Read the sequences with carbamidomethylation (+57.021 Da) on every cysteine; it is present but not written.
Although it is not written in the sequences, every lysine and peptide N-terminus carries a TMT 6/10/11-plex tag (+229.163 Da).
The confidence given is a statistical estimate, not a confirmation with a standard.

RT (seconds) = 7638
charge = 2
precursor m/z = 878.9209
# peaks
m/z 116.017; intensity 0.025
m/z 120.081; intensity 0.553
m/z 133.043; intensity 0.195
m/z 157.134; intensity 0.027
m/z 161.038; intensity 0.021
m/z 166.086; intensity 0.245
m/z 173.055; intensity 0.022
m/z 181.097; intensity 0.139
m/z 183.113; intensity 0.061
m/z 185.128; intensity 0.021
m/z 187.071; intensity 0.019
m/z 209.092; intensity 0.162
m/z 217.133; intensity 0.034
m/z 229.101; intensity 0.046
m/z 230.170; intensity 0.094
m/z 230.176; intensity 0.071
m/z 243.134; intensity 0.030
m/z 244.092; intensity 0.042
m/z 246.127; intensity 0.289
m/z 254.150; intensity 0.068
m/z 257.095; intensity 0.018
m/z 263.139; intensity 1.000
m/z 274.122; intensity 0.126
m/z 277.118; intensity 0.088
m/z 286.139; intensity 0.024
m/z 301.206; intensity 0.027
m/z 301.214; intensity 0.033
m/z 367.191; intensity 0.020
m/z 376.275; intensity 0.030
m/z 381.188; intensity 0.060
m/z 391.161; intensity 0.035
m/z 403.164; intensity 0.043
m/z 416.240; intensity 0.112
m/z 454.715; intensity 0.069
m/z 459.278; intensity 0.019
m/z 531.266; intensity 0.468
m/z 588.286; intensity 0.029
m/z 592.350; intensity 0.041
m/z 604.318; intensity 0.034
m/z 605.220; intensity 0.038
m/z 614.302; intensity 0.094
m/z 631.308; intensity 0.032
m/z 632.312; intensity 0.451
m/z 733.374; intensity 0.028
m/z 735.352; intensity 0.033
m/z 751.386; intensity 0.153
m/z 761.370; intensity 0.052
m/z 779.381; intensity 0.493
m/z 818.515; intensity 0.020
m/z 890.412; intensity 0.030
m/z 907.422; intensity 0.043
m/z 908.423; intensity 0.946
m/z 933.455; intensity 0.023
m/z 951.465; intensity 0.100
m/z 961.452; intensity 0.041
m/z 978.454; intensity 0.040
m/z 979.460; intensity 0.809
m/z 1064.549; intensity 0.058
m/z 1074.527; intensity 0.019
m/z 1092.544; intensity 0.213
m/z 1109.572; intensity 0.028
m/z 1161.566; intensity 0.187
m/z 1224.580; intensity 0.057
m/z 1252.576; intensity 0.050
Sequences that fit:
1. ADDTFEALCIEPF	secure
Explained intensity: 82%; Cleavages seen: 11 of 12; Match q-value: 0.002; From protein: Elongin-B (ELOB, Q15370); Protein positions: 81-93; Taxon: Homo sapiens; Order taken from the database: I10-E11
Interpreted peaks: immonium F = 120.081; immonium C(cam) = 133.043; int(AL-CO) = 157.134; y1 = 166.086; int(AL) = 185.128; intact tag = 230.170; int(IE) = 243.134; int(LC-CO) = 246.127; y2 = 263.139; int(LC) = 274.122; int(FE) = 277.118; b1 = 301.206; int(CIE) = 403.164; b2 = 416.240; b3 = 531.266; a4 = 604.318; b4-H2O = 614.302; b4 = 632.312; a5 = 751.386; b5-H2O = 761.370; b5 = 779.381; b6-H2O = 890.412; b6 = 908.423; a7 = 951.465; b7-H2O = 961.452; y8 = 978.454; b7 = 979.460; a8 = 1064.549; b8-H2O = 1074.527; b8 = 1092.544; a9 = 1224.580; b9 = 1252.576

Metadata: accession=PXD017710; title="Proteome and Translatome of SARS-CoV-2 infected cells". Species of origin: Homo sapiens. Recorded for this sample: run type: fraction series; material: cells; fraction: 2. Proteolysis was carried out with trypsin. Fragmentation: HCD; instrument: Q Exactive HF.